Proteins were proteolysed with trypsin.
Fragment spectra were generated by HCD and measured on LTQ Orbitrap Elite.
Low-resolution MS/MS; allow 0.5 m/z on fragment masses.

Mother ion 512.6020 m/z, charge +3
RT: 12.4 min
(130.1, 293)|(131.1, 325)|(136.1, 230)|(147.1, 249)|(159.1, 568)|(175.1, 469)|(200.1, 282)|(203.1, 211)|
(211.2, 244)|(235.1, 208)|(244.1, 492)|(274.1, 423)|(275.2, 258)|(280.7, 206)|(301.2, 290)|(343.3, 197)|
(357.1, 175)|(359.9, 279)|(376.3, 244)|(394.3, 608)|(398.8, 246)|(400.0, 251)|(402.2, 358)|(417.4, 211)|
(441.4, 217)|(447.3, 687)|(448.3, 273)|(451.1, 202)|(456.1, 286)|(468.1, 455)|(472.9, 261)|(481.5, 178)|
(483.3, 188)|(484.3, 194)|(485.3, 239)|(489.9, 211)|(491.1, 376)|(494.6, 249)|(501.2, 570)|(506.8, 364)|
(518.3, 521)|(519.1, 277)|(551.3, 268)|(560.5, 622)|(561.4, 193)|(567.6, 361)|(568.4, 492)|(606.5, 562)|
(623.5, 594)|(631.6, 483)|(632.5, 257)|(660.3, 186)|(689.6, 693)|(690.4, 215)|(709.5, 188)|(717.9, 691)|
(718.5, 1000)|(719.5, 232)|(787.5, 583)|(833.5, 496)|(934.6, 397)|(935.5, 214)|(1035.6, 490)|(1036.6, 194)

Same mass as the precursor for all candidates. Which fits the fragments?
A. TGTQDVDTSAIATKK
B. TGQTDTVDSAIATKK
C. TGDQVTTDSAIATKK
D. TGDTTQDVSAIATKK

Best fit: C
The b and y ion matches total 14 for A, 14 for B, 22 for C and 14 for D.

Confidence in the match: 0.99
Peaks accounted for:
147.1	y1
376.3	y3
447.3	y4
560.5	y5
280.7	y5++
718.5	y7
359.9	y7++
833.5	y8
417.4	y8++
934.6	y9
468.1	y9++
1035.6	y10
518.3	y10++
567.6	y11++
689.6	y13++
717.9	y14++
159.1	b2
274.1	b3
402.2	b4
501.2	b5
130.1	y1-NH3
483.3	b5-H2O
484.3	b5-NH3
343.3	b7-H2O++
131.1	a2
631.6	b13++ or y6
506.8	parent-H2O+++
448.3	y4 isotope
561.4	y5 isotope
719.5	y7 isotope
935.5	y9 isotope
1036.6	y10 isotope